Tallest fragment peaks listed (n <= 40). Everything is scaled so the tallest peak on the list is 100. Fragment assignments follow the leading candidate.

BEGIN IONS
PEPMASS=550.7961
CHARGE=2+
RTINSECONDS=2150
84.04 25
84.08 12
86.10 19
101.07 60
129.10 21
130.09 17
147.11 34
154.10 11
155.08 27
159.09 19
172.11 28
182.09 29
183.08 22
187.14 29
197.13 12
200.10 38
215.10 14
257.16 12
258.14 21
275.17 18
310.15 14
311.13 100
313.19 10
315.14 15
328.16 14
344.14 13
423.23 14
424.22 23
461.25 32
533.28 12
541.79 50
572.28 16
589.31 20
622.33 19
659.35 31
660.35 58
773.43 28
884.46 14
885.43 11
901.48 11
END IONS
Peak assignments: 147.11 y1 +K; 275.17 y2 +Q; 461.25 y3 +W; 589.31 y4 +Q; 660.35 y5 +A; 773.43 y6 +L; 901.48 y7 +Q; 200.10 b2 +QA; 328.16 b3 +Q; 129.10 y1-H2O; 130.09 y1-NH3; 257.16 y2-H2O; 258.14 y2-NH3; 572.28 y4-NH3; 884.46 y7-NH3; 182.09 b2-H2O; 183.08 b2-NH3; 310.15 b3-H2O; 311.13 b3-NH3; 423.23 b4-H2O; 424.22 b4-NH3; 622.33 b6-H2O; 101.07 a1; 172.11 a2; 541.79 prec-H2O(2+); 313.19 internal AQL; 315.14 internal QW; 84.04 Imm-Q-NH3; 84.08 Imm-K-NH3; 86.10 Imm-L/I; 159.09 Imm-W
Best candidate: QAQLAQWQK (prob. 0.99)
Modified residues: none
Formula: C49H77N15O14
Intensity explained: 83%
Bonds covered: 7 of 8
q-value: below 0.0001
Source protein: Cytochrome c oxidase assembly factor 3 homolog, mitochondrial (COA3, Q3T0E3)
Residues: 40-48
Organism: Bos taurus
Measured neutral mass: 1099.578 Da
Stretches of unproven order: Q1-A2

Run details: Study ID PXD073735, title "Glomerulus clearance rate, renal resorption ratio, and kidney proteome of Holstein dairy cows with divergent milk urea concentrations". Source organism: Bos taurus. The sample: strain: German Holstein; material: kidney cortex and medulla; medium: total mixed ration, 15% crude protein. The sample was digested using trypsin. Which instrument? Q Exactive HF.